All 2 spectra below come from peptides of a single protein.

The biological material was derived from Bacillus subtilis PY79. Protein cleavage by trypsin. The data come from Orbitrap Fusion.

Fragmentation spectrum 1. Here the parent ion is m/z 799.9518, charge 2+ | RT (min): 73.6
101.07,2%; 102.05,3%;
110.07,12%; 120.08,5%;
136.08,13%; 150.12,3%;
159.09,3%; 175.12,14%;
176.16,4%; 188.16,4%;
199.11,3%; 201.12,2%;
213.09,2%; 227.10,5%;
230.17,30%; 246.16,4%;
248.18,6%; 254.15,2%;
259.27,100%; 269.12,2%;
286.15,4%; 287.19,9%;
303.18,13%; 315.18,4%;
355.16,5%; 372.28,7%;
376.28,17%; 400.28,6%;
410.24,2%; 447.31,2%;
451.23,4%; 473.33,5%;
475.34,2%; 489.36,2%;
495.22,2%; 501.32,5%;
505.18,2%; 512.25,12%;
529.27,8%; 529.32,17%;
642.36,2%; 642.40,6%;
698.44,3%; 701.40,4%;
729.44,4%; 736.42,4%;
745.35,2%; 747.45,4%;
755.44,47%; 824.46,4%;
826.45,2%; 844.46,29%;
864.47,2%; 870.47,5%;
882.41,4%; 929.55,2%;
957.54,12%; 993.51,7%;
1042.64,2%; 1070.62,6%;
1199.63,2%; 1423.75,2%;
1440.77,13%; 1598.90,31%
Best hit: [TMT6plex]-GIEISN[Deamidated]LLPEQR (secure, 99%)
Explained peaks:
y1 175.12
y2 303.18
y4 529.27
y5 642.36
y6 755.44
y7 870.47
y10 1199.63
b1 287.19
b2 400.28
b3 529.32
b4 642.40
b5 729.44
b6 844.46
b7 957.54
y2-NH3 286.15
y4-NH3 512.25
b6-H2O 826.45
a2 372.28
a3 501.32
a7 929.55
p 1598.90
internal PEQ 355.16
immonium Q 101.07
immonium E 102.05
whole tag 230.17

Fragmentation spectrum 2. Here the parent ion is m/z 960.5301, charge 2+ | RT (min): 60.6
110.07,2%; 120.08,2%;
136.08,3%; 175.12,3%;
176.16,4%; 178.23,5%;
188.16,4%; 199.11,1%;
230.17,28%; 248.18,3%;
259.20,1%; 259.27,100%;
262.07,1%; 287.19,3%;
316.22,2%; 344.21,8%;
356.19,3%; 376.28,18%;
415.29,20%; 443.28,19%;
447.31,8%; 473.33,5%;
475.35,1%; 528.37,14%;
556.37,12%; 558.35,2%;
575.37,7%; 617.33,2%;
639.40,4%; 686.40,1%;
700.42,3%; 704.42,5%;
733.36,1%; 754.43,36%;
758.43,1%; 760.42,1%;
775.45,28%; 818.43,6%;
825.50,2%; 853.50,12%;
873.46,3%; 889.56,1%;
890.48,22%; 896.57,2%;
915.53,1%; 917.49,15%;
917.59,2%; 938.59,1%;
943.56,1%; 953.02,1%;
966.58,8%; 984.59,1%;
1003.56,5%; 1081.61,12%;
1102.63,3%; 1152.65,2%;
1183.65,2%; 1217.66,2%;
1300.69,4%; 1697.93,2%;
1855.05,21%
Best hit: [TMT6plex]-GGVIM[Oxidation]DVIN[Deamidated]AEQAK[TMT6plex] (secure, 99%)
Explained peaks:
y1 376.28
y2 447.31
y3 575.37
y4 704.42
y5 775.45
y6 890.48
y7 1003.56
y8 1102.63
y9 1217.66
b1 287.19
b2 344.21
b3 443.28
b4 556.37
b6 818.43
b7 917.49
y3-NH3 558.35
y4-H2O 686.40
y5-NH3 758.43
y6-NH3 873.46
y10-CH4SO 1300.69
b5-CH4SO 639.40
b6-CH4SO 754.43
b7-CH4SO 853.50
b8-CH4SO 966.58
b9-CH4SO 1081.61
b10-CH4SO 1152.65
a1 259.20
a2 316.22
a3 415.29
a4 528.37
whole tag 230.17

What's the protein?
Pyridoxal 5'-phosphate synthase subunit PdxS (pdxS, P37527).

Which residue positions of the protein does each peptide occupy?
GGVIMDVINAEQAK (19-32), GIEISNLLPEQR (277-288).

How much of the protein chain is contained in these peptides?
Residue count: 26 covered of 294 total (9%).